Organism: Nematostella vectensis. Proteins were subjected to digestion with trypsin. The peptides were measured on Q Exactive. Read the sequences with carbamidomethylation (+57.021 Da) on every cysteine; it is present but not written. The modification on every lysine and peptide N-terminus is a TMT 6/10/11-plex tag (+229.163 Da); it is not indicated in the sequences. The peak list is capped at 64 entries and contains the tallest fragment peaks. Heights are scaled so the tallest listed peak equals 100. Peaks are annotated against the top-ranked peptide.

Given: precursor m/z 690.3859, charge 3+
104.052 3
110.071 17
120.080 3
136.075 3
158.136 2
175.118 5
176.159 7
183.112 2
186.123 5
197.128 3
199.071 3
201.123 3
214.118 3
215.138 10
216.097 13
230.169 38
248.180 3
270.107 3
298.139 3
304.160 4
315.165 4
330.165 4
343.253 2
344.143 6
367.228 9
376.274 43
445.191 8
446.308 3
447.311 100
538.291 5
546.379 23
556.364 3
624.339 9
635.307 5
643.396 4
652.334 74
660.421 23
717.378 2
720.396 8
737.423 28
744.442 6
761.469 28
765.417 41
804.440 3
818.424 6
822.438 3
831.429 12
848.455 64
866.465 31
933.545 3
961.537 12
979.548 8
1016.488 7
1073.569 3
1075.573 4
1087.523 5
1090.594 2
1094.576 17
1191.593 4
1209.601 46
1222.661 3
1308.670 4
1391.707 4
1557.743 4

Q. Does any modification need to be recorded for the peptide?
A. No, nothing to report.

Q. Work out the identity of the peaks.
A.
- y2, 447.311
- b4, 652.334
- b6-H2O, 848.455
- b9, 1209.601
- y1, 376.274
- b5, 765.417
- tag ion, 230.169
- b6, 866.465
- a5, 737.423
- y5, 761.469
- y3, 546.379
- y4, 660.421
- b8, 1094.576
- imm. H, 110.071
- int(TN), 216.097
- b7-H2O, 961.537
- int(IT), 215.138
- b1, 367.228
- a4, 624.339
- b7, 979.548
- int(TLDD), 445.191
- y5-NH3, 744.442
- int(LDD), 344.143
- b4-NH3, 635.307
- int(NV-CO), 186.123
- b3, 538.291
- b9-H2O, 1191.593
- b10, 1308.670
- b11-H2O, 1391.707
- int(TLD), 330.165
- y4-NH3, 643.396
- int(VTN), 315.165
- int(IT-H2O), 197.128
- int(VT), 201.123
- int(NV), 214.118
- y8-NH3, 1073.569
- y8, 1090.594
- int(VT-H2O), 183.112

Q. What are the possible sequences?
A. HNGNITLDDVTNVAK
Assignment confidence: 0.99